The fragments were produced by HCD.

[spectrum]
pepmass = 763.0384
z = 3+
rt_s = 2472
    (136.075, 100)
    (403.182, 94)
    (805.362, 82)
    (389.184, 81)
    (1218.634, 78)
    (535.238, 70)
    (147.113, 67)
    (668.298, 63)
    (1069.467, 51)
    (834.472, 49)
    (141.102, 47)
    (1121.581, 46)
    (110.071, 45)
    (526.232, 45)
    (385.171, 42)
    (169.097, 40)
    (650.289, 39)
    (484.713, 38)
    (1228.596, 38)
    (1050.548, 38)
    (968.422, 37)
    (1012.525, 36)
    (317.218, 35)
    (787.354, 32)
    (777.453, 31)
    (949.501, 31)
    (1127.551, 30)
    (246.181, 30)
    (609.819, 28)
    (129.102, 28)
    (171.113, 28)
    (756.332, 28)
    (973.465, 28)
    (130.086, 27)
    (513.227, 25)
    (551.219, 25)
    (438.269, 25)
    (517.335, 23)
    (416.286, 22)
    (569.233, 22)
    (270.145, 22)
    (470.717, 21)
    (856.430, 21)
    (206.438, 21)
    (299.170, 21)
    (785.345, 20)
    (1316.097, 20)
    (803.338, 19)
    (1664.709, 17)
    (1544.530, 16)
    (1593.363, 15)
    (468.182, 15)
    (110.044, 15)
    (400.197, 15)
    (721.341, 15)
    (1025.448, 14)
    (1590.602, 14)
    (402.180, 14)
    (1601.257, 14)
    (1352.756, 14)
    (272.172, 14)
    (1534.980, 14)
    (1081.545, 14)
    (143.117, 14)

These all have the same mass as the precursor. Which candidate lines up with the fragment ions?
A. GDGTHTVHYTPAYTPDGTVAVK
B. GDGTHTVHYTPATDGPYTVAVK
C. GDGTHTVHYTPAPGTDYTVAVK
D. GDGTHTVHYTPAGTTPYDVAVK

Option B: GDGTHTVHYTPATDGPYTVAVK. b and y ions matched to peaks: 18 for A, 21 for B, 18 for C and 17 for D.

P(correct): 0.99
Marked peaks: 110.071 -> imm H, 129.102 -> y1-18, 130.086 -> y1-17, 136.075 -> imm Y, 141.102 -> internal-PA-28, 143.117 -> internal-VA-28, 147.113 -> y1, 169.097 -> internal-PA, 171.113 -> internal-VA, 246.181 -> y2, 270.145 -> internal-TPA, 317.218 -> y3, 385.171 -> internal-PATD, 400.197 -> internal-VHY, 403.182 -> b8(2+), 416.286 -> y4, 468.182 -> b5, 484.713 -> b9(2+), 517.335 -> y5, 526.232 -> b10-18(2+), 535.238 -> b10(2+), 551.219 -> b6-18, 569.233 -> b6, 609.819 -> y12(2+), 650.289 -> b7-18, 668.298 -> b7, 777.453 -> y7, 787.354 -> b8-18, 805.362 -> b8, 834.472 -> y8, 949.501 -> y9, 968.422 -> b9, 1050.548 -> y10, 1069.467 -> b10, 1121.581 -> y11, 1218.634 -> y12